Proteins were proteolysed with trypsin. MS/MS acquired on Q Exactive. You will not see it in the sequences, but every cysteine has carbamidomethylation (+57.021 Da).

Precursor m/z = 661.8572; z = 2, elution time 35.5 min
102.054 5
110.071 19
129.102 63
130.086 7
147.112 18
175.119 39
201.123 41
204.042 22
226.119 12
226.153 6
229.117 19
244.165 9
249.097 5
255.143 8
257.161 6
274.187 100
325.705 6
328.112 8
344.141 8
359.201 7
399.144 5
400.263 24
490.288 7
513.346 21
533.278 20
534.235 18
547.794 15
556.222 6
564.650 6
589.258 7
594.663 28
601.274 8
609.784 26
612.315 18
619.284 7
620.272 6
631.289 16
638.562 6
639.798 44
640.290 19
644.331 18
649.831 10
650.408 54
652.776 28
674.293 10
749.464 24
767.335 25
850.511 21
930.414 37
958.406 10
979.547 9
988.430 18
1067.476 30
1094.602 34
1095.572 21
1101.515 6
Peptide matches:
- VEDETVHIRPK: near certain
Modified residues: none
Precursor mass error: +0.6 ppm
Bonds covered: 10 of 10
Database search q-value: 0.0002
Order not fixed by the main ion series: none
Peak labels: y1 +K 147.112 | y2 +P 244.165 | y3 +R 400.263 | y4 +I 513.346 | y5 +H 650.408 | y5(2+) 325.705 | y6 +V 749.464 | y7 +T 850.511 | y8 +E 979.547 | y8(2+) 490.288 | y9 +D 1094.602 | y9(2+) 547.794 | y10(2+) +E 612.315 | b2 +VE 229.117 | b3 +D 344.141 | y1-H2O 129.102 | y1-NH3 130.086 | y2-H2O 226.153 | b5-H2O 556.222 | a2 201.123 | imm E 102.054 | imm H 110.071